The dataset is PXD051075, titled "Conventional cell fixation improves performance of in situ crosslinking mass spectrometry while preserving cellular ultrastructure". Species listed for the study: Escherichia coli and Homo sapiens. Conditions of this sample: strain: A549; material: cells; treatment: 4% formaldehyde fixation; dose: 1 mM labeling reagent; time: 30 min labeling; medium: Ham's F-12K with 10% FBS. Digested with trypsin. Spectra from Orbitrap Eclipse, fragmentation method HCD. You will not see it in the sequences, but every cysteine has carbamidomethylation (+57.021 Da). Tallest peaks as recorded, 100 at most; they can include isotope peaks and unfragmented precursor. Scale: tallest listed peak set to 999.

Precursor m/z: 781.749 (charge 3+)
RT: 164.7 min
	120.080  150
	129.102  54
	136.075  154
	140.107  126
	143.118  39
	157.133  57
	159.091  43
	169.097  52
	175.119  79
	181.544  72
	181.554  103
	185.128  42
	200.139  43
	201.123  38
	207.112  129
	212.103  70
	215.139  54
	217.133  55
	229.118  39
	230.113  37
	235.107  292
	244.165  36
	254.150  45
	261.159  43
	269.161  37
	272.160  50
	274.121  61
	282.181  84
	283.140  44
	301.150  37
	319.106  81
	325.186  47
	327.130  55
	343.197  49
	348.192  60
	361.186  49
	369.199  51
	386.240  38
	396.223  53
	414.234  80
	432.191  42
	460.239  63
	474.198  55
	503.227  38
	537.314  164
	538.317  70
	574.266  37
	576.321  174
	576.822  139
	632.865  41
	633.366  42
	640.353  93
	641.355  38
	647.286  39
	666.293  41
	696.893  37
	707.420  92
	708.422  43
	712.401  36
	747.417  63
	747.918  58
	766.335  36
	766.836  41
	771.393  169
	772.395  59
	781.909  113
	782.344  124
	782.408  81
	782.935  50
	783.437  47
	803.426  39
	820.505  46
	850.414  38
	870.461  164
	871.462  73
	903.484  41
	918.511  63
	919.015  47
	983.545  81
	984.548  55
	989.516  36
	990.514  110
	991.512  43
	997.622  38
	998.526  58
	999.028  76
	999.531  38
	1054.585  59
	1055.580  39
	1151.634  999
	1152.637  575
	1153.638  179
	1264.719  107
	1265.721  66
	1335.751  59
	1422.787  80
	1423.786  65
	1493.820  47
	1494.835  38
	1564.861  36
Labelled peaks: 175.119 y1, 369.199 y3, 640.353 y5, 771.393 y6, 870.461 y7, 983.545 y8, 1054.585 y9, 1151.634 y10, 576.321 y10++, 1264.719 y11, 632.865 y11++, 1335.751 y12, 1422.787 y13, 1493.820 y14, 747.417 y14++, 1564.861 y15, 918.511 y18++, 998.526 y19++, 235.107 b2, 348.192 b3, 666.293 b6, 850.414 b8, 989.516 y19-H2O++, 207.112 a2, 157.133 AI-CO internal, 169.097 PA internal, 185.128 AI internal, 212.103 AAS-H2O internal, 230.113 AAS internal, 244.165 SK[Propionyl]-CO internal, 254.150 SK[Propionyl]-H2O internal, 272.160 SK[Propionyl] internal, 274.121 IC internal, 282.181 ALP internal, 301.150 AASA internal, 319.106 CSA internal, 343.197 SALA internal, 432.191 AICS internal, 136.075 Imm-Y, 576.822 y10++ isotope, 633.366 y11++ isotope, 641.355 y5 isotope, 747.918 y14++ isotope, 772.395 y6 isotope, 871.462 y7 isotope, 919.015 y18++ isotope, 984.548 y8 isotope, 999.028 y19++ isotope, 999.531 y19++ 2nd isotope, 1055.580 y9 isotope, 1152.637 y10 isotope, 1153.638 y10 2nd isotope, 1265.721 y11 isotope, 1423.786 y13 isotope, 1494.835 y14 isotope
Possible sequences:
1. YAICSALAASALPALVMSK[Propionyl]GHR | 90%
Modified residues: propionylation on K19 | Explained intensity: 67% | Bonds covered: 17 of 21 | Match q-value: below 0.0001 | Source protein: Large ribosomal subunit protein uL4 (RPL4, P36578) | Residues: 122-143 | Observed mass: 2342.225 Da | Residues the ladder does not order: Y1-A2, S5-A6, S18-K19, G20-H21